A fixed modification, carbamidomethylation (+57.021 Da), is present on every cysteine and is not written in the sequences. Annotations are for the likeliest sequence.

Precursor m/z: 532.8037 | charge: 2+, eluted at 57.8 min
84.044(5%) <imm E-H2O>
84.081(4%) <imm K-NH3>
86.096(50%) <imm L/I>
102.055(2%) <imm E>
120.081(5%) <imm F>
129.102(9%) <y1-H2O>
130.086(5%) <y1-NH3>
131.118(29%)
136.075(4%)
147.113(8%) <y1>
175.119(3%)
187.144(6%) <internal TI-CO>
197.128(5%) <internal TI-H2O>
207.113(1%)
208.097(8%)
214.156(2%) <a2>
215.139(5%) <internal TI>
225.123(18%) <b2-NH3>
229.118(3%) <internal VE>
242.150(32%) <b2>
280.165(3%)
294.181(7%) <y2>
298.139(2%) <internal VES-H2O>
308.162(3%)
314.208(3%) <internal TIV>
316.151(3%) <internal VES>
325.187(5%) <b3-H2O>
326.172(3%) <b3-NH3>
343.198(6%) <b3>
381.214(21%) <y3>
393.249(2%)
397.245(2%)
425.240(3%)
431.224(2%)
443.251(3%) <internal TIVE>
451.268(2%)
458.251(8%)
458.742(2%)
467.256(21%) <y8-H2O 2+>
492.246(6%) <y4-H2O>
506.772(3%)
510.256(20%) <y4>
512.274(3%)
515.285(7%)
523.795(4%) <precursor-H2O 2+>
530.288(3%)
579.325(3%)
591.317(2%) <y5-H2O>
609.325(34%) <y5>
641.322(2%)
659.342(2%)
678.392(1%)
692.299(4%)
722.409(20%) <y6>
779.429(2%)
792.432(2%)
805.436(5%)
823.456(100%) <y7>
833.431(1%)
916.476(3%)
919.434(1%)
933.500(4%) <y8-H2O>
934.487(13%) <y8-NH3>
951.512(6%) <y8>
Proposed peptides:
1. LQTIVESFK [confident]
PTMs: none | Precursor mass error: +1.4 ppm | Source protein: PsbP C-terminal domain-containing protein (KIW84_035609, A0A9D4Y203) | Location: 227-235 | Measured neutral mass: 1063.593 Da

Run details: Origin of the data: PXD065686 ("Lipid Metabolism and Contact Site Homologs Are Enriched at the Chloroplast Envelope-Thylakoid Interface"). The specimen is from Lathyrus oleraceus. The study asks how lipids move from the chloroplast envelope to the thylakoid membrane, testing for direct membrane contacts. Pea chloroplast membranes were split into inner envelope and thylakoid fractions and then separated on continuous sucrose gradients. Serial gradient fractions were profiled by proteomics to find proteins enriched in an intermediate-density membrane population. Sample conditions: material: chloroplast membrane fraction; extract: sucrose gradient membrane fraction, in-gel tryptic digest. Proteolysis was carried out with trypsin. Data acquired on Orbitrap Eclipse.